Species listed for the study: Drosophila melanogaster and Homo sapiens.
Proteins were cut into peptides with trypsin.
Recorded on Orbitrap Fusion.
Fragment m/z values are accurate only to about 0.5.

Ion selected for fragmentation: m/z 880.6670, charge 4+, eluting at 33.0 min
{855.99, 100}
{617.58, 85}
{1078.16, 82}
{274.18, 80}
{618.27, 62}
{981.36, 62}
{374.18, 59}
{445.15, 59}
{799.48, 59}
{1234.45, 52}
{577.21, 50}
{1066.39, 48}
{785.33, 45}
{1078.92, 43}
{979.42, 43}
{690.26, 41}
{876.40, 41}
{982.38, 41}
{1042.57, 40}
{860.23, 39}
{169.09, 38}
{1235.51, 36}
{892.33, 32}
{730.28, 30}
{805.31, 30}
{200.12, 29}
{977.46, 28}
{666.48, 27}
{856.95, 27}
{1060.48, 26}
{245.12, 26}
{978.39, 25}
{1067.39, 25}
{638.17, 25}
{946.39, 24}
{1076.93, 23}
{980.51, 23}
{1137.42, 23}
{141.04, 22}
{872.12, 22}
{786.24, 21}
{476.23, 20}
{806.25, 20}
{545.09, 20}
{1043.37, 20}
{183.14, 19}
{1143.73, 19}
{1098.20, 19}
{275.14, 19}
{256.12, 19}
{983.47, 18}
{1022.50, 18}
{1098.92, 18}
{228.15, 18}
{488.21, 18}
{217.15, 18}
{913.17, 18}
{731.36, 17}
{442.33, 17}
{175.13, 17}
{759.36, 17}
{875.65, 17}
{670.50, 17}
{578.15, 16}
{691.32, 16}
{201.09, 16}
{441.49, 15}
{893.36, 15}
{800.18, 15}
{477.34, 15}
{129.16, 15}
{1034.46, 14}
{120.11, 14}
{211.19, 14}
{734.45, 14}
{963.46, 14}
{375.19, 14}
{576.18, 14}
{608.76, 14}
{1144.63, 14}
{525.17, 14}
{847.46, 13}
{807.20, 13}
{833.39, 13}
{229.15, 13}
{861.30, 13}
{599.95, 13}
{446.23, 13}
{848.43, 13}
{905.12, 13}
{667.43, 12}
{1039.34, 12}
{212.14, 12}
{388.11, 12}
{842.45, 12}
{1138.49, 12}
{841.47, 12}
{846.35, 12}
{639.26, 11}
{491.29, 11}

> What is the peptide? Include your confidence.
SYHHLFPVPNFEELPFEAMPASSSDLTSDVR
Chance of being right: 0.99
Could also be: -

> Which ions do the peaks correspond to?
* 120.11 = immonium F
* 175.13 = y1
* 256.12 = y2-18
* 274.18 = y2
* 388.11 = b3
* 476.23 = y4
* 491.29 = b8^2+
* 525.17 = b4
* 577.21 = y5
* 578.15 = y5 13C
* 638.17 = b5
* 639.26 = b5 13C
* 690.26 = y6
* 691.32 = y6 13C
* 785.33 = b6
* 786.24 = b6 13C
* 799.48 = b13^2+
* 805.31 = y7
* 806.25 = y7 13C
* 855.99 = b14^2+
* 876.40 = precursor-18^4+
* 892.33 = y8
* 893.36 = y8 13C
* 979.42 = y9
* 980.51 = y9 13C
* 981.36 = b8
* 982.38 = b8 13C
* 1042.57 = b17^2+
* 1060.48 = b9-18
* 1066.39 = y10
* 1067.39 = y10 13C
* 1078.16 = b18^2+
* 1137.42 = y11
* 1138.49 = y11 13C
* 1143.73 = b19^2+
* 1234.45 = y12
* 1235.51 = y12 13C

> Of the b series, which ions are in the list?
b3, b4, b5, b6, b8, b13, b14, b17, b18 and b19.

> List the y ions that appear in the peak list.
y1, y2, y4, y5, y6, y7, y8, y9, y10, y11 and y12.

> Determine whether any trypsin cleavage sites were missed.
Zero.

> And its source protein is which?
General transcription factor IIH subunit (Ssl1, Q9VNP8, Drosophila melanogaster), residues 324 to 354.